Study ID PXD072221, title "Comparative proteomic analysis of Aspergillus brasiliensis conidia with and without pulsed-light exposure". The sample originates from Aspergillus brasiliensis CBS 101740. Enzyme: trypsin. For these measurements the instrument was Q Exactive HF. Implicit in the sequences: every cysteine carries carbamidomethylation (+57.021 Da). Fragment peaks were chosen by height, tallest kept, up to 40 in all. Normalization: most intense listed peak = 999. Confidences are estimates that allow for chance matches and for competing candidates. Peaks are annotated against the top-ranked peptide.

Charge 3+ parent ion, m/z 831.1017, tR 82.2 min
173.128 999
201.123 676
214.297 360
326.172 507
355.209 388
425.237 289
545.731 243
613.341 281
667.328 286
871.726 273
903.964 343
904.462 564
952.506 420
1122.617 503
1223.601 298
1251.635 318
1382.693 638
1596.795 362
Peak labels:
- a2, 173.128
- b2, 201.123
- y3, 355.209
- internal VDPL, 425.237
- b7-18, 667.328
- y16^2+, 903.964
- y16^2+ 13C, 904.462
- y8, 952.506
- y10, 1122.617
- b12-17, 1223.601
- y11, 1251.635
- y12, 1382.693
- y14, 1596.795
Likeliest peptide: SLGNVVDPLDVMEGIQLQDLHAK (0.90)
Modified residues: none | Chemical formula: C108H179N29O36S | Monoisotopic mass: 2490.2788 Da | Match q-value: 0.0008 | Protein: valine--tRNA ligase (ASPBRDRAFT_65403, A0A1L9UJ30) | Observed mass: 2490.283 Da | Residues whose order the peaks leave open: S1-L2, G3-D7, P8-L9, D10-V11, G14-I15, Q16-L20, H21-K23